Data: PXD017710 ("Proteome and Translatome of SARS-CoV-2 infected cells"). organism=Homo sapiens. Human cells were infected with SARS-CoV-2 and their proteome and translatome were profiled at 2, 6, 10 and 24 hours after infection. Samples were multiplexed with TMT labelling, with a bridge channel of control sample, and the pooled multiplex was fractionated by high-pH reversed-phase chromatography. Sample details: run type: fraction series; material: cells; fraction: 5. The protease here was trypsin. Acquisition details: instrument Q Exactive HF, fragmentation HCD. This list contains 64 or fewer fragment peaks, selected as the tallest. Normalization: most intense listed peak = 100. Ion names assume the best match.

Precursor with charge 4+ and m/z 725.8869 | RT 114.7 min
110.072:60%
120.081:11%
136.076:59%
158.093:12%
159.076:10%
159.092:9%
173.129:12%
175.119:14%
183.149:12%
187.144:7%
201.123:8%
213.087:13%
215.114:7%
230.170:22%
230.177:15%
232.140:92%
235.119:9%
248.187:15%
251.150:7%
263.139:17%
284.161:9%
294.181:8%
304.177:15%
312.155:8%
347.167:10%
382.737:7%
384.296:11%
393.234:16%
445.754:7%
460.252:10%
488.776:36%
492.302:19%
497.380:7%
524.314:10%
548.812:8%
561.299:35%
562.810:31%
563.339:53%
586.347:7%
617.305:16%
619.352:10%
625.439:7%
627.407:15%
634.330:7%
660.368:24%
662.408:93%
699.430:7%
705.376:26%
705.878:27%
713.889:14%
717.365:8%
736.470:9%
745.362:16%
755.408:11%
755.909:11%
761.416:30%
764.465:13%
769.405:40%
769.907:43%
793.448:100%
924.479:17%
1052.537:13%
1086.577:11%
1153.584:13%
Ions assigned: b5 (793.45) | b4 (662.41) | y2 (232.14) | immonium H (110.07) | immonium Y (136.08) | b3 (563.34) | b12++ isotope (769.91) | b12++ (769.41) | y5 (561.30) | b8++ (562.81) | y7 (761.42) | b11++ isotope (705.88) | b11++ (705.38) | y6 (660.37) | tag ion (230.17) | b2 (492.30) | y8 (924.48) | internal-PPHIGD (617.31) | b1 (393.23) | y1 (175.12) | y11 (1153.58) | y10 (1052.54) | internal-TV-CO (173.13) | y1-NH3 (158.09) | y3 (347.17) | y4 (460.25) | internal-TG (159.08) | b9++ (619.35) | internal-PH (235.12) | internal-TV (201.12) | y2-NH3 (215.11) | internal-HI (251.15)
Match: (tmt)-YVAVMPPHIGDQPLTGAYTVTLDGR
Confidence in the match: 99%
Mods: a TMT 6/10/11-plex tag on the N-terminus
Formula: C128[13C]4H207N32[15N]O38S
Calculated mass: 2899.5105 Da
Cleavages seen: 19 of 24
From protein: Flavin reductase (NADPH) (BLVRB, P30043)
Location: 146-170
Order not shown by the fragments: P6-H8, G10-D11, P13-L14, G16-A17